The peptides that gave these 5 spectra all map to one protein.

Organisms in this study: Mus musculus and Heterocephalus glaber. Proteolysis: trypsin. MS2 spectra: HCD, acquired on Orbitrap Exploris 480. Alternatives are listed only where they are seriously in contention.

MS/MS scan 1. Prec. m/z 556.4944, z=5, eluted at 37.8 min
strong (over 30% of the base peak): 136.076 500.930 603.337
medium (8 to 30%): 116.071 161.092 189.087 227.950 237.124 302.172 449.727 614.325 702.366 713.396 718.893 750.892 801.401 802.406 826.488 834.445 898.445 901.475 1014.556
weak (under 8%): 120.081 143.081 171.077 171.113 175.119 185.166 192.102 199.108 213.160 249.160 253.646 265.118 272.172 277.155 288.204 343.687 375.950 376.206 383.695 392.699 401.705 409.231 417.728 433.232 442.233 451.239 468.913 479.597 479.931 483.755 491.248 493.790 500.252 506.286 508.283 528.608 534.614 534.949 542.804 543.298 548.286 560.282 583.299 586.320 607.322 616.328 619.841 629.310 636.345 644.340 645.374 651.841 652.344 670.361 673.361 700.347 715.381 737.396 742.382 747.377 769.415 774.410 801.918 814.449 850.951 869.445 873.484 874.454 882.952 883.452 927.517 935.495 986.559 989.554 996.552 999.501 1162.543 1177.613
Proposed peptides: {"STSQRIEVLYTPTAM(ox)IRPDPPHPR": "99%"}
What each peak is: 603.337 (y5+); 136.076 (imm Y); 500.930 (y13+++); 802.406 (b7+); 750.892 (y13++); 901.475 (b8+); 302.172 (y5++); 702.366 (y12++); 718.893 (y13-CH4SO++); 1014.556 (b9+); 237.124 (int YT-CO); 161.092 (a2+); 189.087 (b2+); 652.344 (y11++ isotope); 651.841 (y11++); 700.347 (y6-H2O+); 506.286 (y4+); 265.118 (int YT); 171.113 (int TP-CO); 249.160 (int LY-CO); 619.841 (y11-CH4SO++); 883.452 (y15++ isotope); 451.239 (b8++); 272.172 (y2+); 607.322 (y10-H2O++); 401.705 (b7++); 277.155 (int LY); 534.949 (y14+++ isotope); 409.231 (y3+); 616.328 (y10++); 199.108 (int TP); 873.484 (a8+); 534.614 (y14+++); 560.282 (b5+); 882.952 (y15++); 171.077 (b2-H2O+); 986.559 (a9+); 673.361 (b6+); 185.166 (int VL-CO); 392.699 (b7-H2O++); 850.951 (y15-CH4SO++); 1177.613 (b10+); 442.233 (b8-H2O++); 774.410 (b14++); 253.646 (y4++); 175.119 (y1+); 742.382 (y13-NH3++); 542.804 (y9++); 213.160 (int VL); 996.552 (b9-H2O+)

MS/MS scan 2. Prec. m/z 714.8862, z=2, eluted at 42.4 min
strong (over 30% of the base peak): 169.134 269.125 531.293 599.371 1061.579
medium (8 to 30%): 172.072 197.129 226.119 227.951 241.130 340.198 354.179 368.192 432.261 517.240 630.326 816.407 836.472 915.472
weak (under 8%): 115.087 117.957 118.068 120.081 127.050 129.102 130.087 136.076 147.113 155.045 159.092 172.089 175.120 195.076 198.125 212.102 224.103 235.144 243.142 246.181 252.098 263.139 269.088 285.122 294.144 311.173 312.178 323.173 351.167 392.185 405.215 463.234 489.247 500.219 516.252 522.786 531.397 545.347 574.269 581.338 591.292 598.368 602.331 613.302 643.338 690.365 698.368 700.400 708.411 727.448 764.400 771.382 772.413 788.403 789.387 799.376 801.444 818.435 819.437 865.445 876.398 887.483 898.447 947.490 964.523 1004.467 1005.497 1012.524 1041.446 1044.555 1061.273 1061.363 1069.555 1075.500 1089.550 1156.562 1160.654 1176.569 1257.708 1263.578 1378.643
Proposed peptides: {"GNPVPQQYLWVK": "99%"}
What each peak is: 1061.579 (y8+); 169.134 (int PV-CO); 269.125 (b3+); 531.293 (y8++); 630.326 (int PQQYL); 172.072 (b2+); 816.407 (int PQQYLW); 241.130 (a3+); 517.240 (int PQQY); 354.179 (int PQQ); 340.198 (a4+); 226.119 (int PQ); 197.129 (int PV); 836.472 (y6+); 432.261 (y3+); 368.192 (b4+); 351.167 (b4-NH3+); 545.347 (y4+); 708.411 (y5+); 136.076 (imm Y); 147.113 (y1+); 964.523 (y7+); 155.045 (b2-NH3+); 252.098 (b3-NH3+); 522.786 (y8-NH3++); 246.181 (y2+); 1257.708 (y10+); 1160.654 (y9+); 819.437 (y6-NH3+); 129.102 (y1-H2O+); 159.092 (imm W); 405.215 (int QYL); 947.490 (y7-NH3+); 130.087 (y1-NH3+); 591.292 (int QYLW); 1044.555 (y8-NH3+); 198.125 (int PQ-CO); 212.102 (int NP); 463.234 (int YLW); 311.173 (int NPV)
Looks chimeric with: YVELFLNSTAGASGGAYEHR/3 at m/z 714.68, with 175.120 (y1+); 263.139 (b2+); 312.178 (y2+); 392.185 (b3+); 876.398 (y8+); 1075.500 (y11+); 1263.578 (y13+)

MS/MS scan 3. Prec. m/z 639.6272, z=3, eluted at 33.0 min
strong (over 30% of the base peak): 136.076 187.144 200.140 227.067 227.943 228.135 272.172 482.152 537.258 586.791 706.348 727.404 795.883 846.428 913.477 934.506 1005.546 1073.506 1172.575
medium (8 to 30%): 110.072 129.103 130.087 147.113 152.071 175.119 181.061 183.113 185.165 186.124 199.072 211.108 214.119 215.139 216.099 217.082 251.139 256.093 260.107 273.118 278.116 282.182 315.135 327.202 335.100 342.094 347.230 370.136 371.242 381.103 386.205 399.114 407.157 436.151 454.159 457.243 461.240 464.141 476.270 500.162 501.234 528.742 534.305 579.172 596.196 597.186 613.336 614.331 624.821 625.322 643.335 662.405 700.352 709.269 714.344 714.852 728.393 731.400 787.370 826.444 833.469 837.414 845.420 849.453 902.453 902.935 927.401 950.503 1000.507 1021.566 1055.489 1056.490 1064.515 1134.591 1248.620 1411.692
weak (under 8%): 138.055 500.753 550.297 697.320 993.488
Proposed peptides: {"EDDGTNIVC(cam)SVNHESLK": "99%"}
What each peak is: 1073.506 (y9+); 913.477 (y8+); 586.791 (y10++); 537.258 (y9++); 1172.575 (y10+); 227.067 (b2-H2O+); 327.202 (int NIV); 342.094 (b3-H2O+); 613.336 (y5+); 147.113 (y1+); 476.270 (y4+); 399.114 (b4-H2O+); 826.444 (y7+); 500.162 (b5-H2O+); 1056.490 (y9-NH3+); 643.335 (y11++); 347.230 (y3+); 528.742 (y9-NH3++); 700.352 (y12++); 129.103 (y1-H2O+); 457.243 (y8++); 217.082 (a2+); 130.087 (y1-NH3+); 273.118 (int GTN); 110.072 (imm H); 386.205 (int GTNI); 1055.489 (y9-H2O+)

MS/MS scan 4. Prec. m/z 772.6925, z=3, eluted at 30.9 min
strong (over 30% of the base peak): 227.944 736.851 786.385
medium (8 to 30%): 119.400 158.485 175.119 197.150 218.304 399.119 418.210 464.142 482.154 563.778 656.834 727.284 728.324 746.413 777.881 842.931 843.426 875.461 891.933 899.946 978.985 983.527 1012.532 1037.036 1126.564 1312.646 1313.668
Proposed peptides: {"EDDGTNIVC(cam)SVNHESLKGADR": "99%"}
What each peak is: 786.385 (y14++); 736.851 (y13++); 843.426 (y15++ isotope); 1126.564 (y10+); 899.946 (y16++); 842.931 (y15++); 656.834 (y12++); 746.413 (y7+); 978.985 (y18++); 727.284 (b7-H2O+); 418.210 (y4+); 777.881 (y14-NH3++); 1012.532 (y9+); 563.778 (y10++); 175.119 (y1+); 1312.646 (y12+); 875.461 (y8+); 399.119 (b4-H2O+)

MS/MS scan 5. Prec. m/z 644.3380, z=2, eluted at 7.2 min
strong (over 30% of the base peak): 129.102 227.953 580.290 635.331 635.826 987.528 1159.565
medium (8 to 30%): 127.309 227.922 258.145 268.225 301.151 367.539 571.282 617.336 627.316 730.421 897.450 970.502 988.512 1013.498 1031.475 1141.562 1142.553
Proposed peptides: {"KGDQELRGEQK": "99%"}
What each peak is: 635.826 (precursor-NH3++); 580.290 (y10++); 1159.565 (y10+); 129.102 (y1-H2O+); 635.331 (precursor-H2O++); 987.528 (y8+); 571.282 (b10++); 1013.498 (b9+); 1142.553 (y10-NH3+); 1141.562 (b10+); 301.151 (b3+); 730.421 (y6+); 970.502 (y8-NH3+); 617.336 (y5+); 258.145 (y2-NH3+)

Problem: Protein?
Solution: Cell adhesion molecule 3 (CADM3, G5BWN0, Heterocephalus glaber).

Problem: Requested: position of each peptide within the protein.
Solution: KGDQELRGEQK (199-209), EDDGTNIVCSVNHESLK (232-248), EDDGTNIVCSVNHESLKGADR (232-252), STSQRIEVLYTPTAMIRPDPPHPR (253-276), GNPVPQQYLWVK (289-300).

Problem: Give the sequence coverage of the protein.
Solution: covered=68; length=429 residues; coverage=16%